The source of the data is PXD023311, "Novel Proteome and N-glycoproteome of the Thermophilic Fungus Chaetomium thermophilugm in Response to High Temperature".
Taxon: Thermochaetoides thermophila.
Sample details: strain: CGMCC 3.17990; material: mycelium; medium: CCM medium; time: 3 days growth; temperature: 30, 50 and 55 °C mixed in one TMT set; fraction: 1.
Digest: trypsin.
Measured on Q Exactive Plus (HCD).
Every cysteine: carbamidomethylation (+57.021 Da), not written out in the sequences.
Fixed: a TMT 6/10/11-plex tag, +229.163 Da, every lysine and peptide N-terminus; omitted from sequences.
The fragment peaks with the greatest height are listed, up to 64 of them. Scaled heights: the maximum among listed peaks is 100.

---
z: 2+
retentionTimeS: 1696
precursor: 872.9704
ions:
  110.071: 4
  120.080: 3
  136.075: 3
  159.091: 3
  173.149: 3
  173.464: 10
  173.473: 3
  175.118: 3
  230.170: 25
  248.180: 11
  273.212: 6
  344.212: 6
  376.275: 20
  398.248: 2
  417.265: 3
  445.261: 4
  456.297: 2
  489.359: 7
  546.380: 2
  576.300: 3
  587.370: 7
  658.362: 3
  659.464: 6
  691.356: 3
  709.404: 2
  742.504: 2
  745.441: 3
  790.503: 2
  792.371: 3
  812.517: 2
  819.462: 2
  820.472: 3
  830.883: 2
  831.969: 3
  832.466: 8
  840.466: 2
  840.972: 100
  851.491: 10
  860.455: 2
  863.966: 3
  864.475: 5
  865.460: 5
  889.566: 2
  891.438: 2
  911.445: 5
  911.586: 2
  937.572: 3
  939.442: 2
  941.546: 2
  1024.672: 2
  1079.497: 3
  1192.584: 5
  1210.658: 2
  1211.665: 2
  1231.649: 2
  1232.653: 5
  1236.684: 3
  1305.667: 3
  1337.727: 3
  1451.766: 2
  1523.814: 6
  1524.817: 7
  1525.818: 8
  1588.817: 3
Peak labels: y(1)+ +K 376.275, y(2)+ +I 489.359, y(4)+ +GL 659.464, b(1)+ +N 344.212, b(2)+ +T 445.261, b(3)+ +M 576.300, b(5)+ +SE 792.371, b(6)+ +F 939.442, y(5)-CH4SO+ 742.504, y(6)-CH4SO+ 889.566, y(9)-CH4SO+ 1236.684, y(10)-CH4SO+ 1337.727, b(8)-CH4SO+ 1079.497, b(9)-CH4SO+ 1192.584, b(10)-CH4SO+ 1305.667, a(2)+ 417.265, a(6)+ 911.445, parent-CH4SO++ 840.972, parent-H2O++ 863.966, imm. F 120.080, tag ion 230.170, parent-H2O++ M+1 864.475
Peptide call: NTMSEFM[+15.9949]GLIK, 90%; NTM[+15.9949]SEFMGLIK, 5%
Positional isomers that this scan does not fully resolve.
Modified residues: oxidation on M7
Elemental formula: C71[13C]8H131N15[15N]2O22S2
Theoretical neutral mass: 1743.9305 Da
Precursor error: -2.4 ppm
Matched intensity: 57%
Cleavages seen: 8 of 10
Order taken from the database: S4-E5, G8-L9